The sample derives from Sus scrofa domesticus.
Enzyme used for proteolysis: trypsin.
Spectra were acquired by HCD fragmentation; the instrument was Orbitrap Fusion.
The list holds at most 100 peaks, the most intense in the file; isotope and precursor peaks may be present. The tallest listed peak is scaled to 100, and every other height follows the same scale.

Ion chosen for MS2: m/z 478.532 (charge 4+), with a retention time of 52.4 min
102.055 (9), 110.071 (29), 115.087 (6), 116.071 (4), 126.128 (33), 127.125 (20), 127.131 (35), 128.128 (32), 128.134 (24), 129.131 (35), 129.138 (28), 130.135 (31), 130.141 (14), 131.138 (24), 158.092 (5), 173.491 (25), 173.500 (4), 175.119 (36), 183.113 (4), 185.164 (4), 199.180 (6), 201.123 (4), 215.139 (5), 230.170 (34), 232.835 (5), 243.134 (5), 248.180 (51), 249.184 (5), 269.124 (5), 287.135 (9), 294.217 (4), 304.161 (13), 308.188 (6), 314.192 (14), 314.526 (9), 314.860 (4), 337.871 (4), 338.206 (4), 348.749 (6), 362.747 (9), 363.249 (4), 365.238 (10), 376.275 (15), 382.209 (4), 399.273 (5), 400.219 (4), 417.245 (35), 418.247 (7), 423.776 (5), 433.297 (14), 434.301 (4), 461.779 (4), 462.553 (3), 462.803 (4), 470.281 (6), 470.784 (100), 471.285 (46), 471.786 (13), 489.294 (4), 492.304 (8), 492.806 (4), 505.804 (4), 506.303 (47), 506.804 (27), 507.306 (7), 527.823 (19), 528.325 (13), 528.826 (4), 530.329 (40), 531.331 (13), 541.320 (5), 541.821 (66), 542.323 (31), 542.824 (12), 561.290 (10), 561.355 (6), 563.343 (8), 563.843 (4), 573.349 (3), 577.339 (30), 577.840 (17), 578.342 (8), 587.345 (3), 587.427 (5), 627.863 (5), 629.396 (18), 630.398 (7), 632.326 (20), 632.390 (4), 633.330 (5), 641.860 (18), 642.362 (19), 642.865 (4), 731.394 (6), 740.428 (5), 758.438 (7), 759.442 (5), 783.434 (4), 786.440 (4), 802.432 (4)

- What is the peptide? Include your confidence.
  [TMT6plex]-K[TMT6plex]HTDAAAEVLLER
Confidence in the match: high, 99%
Alternatives: none close

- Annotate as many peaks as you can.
  470.784: b4^2+, 541.821: b6^2+, 506.303: b5^2+, 471.285: b4^2+ M+1, 530.329: y4, 175.119: y1, 417.245: y3, 127.131: reporter ion, 129.131: reporter ion, 230.170: tag ion, 126.128: reporter ion, 128.128: reporter ion, 542.323: b6^2+ M+1, 130.135: reporter ion, 577.339: b7^2+, 110.071: H immonium, 129.138: reporter ion, 506.804: b5^2+ M+1, 131.138: reporter ion, 128.134: reporter ion, 127.125: reporter ion, 642.362: b8^2+ M+1, 629.396: y5, 641.860: b8^2+, 577.840: b7^2+ M+1, 314.192: b4^3+, 130.141: reporter ion, 471.786: b4^2+ M+2, 531.331: y4 M+1, 304.161: y2, 542.824: b6^2+ M+2, 362.747: b2^2+, 102.055: E immonium, 314.526: b4^3+ M+1, 287.135: y2-17, 578.342: b7^2+ M+2, 507.306: b5^2+ M+2, 630.398: y5 M+1, 758.438: y6, 418.247: y3 M+1, 215.139: internal LE-28, 158.092: y1-17, 740.428: y6-18, 587.427: b1, 243.134: internal LE, 759.442: y6 M+1, 461.779: b4-18^2+, 363.249: b2^2+ M+1, 642.865: b8^2+ M+2, 294.217: b1^2+, 338.206: b5^3+ M+1, 400.219: y3-17, 314.860: b4^3+ M+2, 337.871: b5^3+

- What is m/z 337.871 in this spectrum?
  m/z 337.871 is assigned as b5^3+, that is, the first 5 residues (KHTDA), charge 3+.

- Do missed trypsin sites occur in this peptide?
  1, namely after K1.

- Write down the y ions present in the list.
  y1, y2, y3, y4, y5 and y6.